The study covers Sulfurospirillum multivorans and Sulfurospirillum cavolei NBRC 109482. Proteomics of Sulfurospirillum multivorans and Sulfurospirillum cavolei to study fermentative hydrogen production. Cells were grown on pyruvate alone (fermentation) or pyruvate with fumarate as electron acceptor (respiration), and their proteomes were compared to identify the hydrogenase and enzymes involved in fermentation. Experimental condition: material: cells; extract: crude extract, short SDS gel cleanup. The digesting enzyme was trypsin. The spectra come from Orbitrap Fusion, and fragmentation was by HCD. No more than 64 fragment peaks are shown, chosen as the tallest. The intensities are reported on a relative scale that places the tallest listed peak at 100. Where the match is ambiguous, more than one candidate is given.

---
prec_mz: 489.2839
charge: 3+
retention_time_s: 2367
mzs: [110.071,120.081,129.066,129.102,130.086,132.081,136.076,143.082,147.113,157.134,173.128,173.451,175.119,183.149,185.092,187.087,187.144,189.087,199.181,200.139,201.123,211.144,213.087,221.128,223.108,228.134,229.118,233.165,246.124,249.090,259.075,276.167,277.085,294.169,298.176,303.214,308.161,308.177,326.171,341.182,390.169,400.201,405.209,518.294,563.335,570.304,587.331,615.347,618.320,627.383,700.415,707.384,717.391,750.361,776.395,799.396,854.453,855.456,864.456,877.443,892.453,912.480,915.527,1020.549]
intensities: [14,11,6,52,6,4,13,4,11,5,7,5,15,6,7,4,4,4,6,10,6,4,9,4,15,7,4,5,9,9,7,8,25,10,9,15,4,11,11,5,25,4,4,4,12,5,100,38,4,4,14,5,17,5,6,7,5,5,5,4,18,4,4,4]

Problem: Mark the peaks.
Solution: 175.12 y1 | 185.09 a2 | 213.09 b2 | 276.17 y2 | 308.18 y5^2 | 341.18 b3 | 405.21 y3 | 518.29 y4 | 563.34 y10^2 | 587.33 b11-NH3^2 | 615.35 y5 | 627.38 y11^2 | 915.53 y8

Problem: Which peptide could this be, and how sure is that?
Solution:
  PDKPLTAKPIETR, 99%

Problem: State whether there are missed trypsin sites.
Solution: No missed sites.

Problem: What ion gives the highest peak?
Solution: What appears at m/z 587.331 is b11-NH3^2, namely the first 11 residues (PDKPLTAKPIE), charge 2+ after loss of ammonia.

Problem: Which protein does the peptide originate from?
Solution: Large ribosomal subunit protein uL16 (rplP, A0AA86DZ34, Sulfurospirillum multivorans), residues 68 to 80.

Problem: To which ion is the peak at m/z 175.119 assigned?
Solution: m/z 175.119: y1, the last residue (R), charge 1+.